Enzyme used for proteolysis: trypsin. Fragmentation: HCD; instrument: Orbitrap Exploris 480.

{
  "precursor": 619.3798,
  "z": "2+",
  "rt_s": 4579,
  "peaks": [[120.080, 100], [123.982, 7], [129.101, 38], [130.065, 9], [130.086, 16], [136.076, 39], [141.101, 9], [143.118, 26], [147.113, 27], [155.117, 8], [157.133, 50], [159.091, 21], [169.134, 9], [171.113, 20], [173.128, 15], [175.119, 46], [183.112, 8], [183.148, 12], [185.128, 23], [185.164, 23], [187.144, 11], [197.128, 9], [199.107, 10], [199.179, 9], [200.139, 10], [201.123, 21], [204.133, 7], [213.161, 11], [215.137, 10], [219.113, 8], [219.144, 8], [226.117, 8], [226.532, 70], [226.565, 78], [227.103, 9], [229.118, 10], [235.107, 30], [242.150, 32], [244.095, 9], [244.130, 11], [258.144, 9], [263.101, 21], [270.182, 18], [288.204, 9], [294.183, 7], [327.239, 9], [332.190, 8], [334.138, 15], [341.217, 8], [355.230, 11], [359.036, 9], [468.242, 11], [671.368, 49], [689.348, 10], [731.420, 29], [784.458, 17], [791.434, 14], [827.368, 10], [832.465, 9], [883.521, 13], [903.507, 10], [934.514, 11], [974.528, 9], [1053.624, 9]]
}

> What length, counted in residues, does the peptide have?
Residues: 12.

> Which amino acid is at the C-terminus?
K = lysine.

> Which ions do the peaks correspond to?
147.11 is y1; 204.13 is y2; 332.19 is y3; 671.37 is y6; 784.46 is y7; 883.52 is y8; 1053.62 is y10; 185.13 is b2; 242.15 is b3; 355.23 is b4; 129.10 is y1-H2O; 130.09 is y1-NH3; 157.13 is a2; 327.24 is a4; 270.18 is int(GLV); 468.24 is int(PELQ)

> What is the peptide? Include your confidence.
AIGLVLPELQGK (confidence 99%)

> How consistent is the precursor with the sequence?
The theoretical m/z is 619.3794, which gives an error of +0.7 ppm.